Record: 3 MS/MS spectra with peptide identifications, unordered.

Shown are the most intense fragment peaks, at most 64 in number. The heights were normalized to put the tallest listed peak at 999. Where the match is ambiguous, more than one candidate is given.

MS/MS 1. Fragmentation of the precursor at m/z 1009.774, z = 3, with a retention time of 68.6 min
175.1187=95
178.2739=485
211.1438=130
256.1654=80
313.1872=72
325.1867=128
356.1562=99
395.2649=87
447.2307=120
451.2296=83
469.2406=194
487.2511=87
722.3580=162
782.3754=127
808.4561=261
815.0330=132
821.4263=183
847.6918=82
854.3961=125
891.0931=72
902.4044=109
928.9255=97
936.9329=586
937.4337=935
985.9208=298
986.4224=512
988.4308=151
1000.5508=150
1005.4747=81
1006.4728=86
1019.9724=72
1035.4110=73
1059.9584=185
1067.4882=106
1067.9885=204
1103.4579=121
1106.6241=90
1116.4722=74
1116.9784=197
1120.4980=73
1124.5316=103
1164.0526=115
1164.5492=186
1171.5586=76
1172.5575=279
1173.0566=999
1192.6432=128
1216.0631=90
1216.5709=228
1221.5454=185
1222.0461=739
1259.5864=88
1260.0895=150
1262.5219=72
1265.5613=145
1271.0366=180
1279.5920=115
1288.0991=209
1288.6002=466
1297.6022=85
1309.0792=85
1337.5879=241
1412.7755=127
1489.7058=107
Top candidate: AAIGSSPLNFPS[Phospho]SSQRQN[Deamidated]S[Phospho]DVFQSQGR picked at isotope +1
How sure: strong
Modified residues: phosphorylation on S12, deamidation on N18 and phosphorylation on S19
Calculated monoisotopic mass: 3025.2968 Da
Peaks accounted for:
1222.0461: y21-H3PO4++ 13C
986.4224: y17-H3PO4++ 13C
985.9208: y17-H3PO4++
1116.9784: y19-H3PO4++ 13C
469.2406: b6-H2O+
1221.5454: y21-H3PO4++
821.4263: y7+
722.3580: y6+
1103.4579: y9+
447.2307: y4+
175.1187: y1+
487.2511: b6+
1006.4728: y9-H3PO4+ 13C
1005.4747: y9-H3PO4+
256.1654: b3+
1116.4722: y19-H3PO4++
1120.4980: y10-H3PO4+
313.1872: b4+

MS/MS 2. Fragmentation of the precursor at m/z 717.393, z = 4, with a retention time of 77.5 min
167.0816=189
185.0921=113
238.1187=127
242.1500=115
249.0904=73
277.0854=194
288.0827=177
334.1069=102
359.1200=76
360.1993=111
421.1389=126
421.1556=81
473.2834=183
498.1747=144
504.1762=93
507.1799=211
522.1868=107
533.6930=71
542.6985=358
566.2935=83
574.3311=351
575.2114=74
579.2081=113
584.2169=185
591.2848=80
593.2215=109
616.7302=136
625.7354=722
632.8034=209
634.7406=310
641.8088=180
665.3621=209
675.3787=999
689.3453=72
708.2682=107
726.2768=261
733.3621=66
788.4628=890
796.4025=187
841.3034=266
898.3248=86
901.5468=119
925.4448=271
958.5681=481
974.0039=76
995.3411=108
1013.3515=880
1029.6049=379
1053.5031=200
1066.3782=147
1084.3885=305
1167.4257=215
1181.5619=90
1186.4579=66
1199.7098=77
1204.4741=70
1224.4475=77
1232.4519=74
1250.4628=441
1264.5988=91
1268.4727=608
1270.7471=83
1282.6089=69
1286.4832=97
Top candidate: SVLHEVMEQQTISIAK[Acetyl]AGIITTLNAR picked at isotope +1
How sure: very strong
Modified residues: acetylation on K16
Calculated monoisotopic mass: 2864.5430 Da
Peaks accounted for:
675.3787: y6+
788.4628: y7+
958.5681: y9+
1029.6049: y10+
574.3311: y5+
925.4448: b8+
632.8034: b11-H2O++
665.3621: b6+
1053.5031: b9+
796.4025: b7+
473.2834: y4+
641.8088: b11++
901.5468: y8+
242.1500: int. AK[Acetyl]
360.1993: y3+
1264.5988: b11-H2O+
1181.5619: b10+
1270.7471: y12+
566.2935: b5+
591.2848: b10++
1199.7098: y11+
974.0039: b18-H2O++
689.3453: b12-H2O++
1282.6089: b11+

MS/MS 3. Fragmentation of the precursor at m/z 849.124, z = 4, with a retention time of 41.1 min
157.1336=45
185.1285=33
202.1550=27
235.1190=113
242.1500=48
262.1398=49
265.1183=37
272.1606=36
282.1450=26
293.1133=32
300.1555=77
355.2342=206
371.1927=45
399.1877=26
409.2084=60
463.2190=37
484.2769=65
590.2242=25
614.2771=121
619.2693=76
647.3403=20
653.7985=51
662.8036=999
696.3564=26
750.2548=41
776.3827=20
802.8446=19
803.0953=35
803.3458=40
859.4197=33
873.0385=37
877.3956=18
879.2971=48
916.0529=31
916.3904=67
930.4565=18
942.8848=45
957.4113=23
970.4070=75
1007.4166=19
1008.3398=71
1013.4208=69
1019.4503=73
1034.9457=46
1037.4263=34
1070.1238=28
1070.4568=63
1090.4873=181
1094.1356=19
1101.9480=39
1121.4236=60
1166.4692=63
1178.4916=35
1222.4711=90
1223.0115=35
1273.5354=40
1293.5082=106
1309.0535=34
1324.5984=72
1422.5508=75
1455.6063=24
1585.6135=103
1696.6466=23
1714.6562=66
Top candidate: LAK[Acetyl]EYEATLEEC[Carbamidomethyl]C[Carbamidomethyl]AKDDPHAC[Carbamidomethyl]YSTVFDK picked at isotope +1
How sure: very strong
Modified residues: acetylation on K3, carbamidomethylation on C12, carbamidomethylation on C13 and carbamidomethylation on C21
Calculated monoisotopic mass: 3391.4683 Da
Peaks accounted for:
662.8036: y11++
355.2342: b3+
1090.4873: y9+
614.2771: y10++
235.1190: int. PH
300.1555: int. K[Acetyl]E
970.4070: y24+++
1019.4503: y8+
1324.5984: y11+
1013.4208: y25+++
916.3904: y23+++ 13C
484.2769: b4+
1070.4568: y26+++ 13C
1166.4692: y19++
409.2084: y3+
653.7985: y11-H2O++
262.1398: y2+
242.1500: int. AK[Acetyl]
1034.9457: b17++
157.1336: a2+
371.1927: int. AK[Acetyl]E
803.3458: y26++++ 13C2
1273.5354: y21++
1101.9480: y18++
873.0385: y22+++
463.2190: int. K[Acetyl]EY
265.1183: int. EY-CO
272.1606: int. K[Acetyl]E-CO
803.0953: y26++++ 13C
1223.0115: y20++
1309.0535: y22++
1037.4263: y17++
185.1285: b2+
859.4197: y7+
293.1133: int. EY
916.0529: y23+++
1070.1238: y26+++
282.1450: int. K[Acetyl]E-H2O
696.3564: y6+
957.4113: y16++
776.3827: b6+
647.3403: b5+
802.8446: y26++++
930.4565: b8-H2O+
877.3956: y15++

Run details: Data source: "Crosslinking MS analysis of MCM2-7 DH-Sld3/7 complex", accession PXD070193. Sample organism: Saccharomyces cerevisiae. Crosslinking mass spectrometry was used to check the 3D organisation of the phosphorylated MCM2-7 double hexamer bound to Sld3-Sld7, especially the flexible Sld3/7 regions, in support of cryo-EM models. A single BS3-crosslinked preparation was digested and fractionated by size exclusion chromatography, and each fraction was analysed by LC-MS/MS, with some fractions injected twice. The proteins were cleaved with trypsin. The peptides were measured on Orbitrap Fusion Lumos.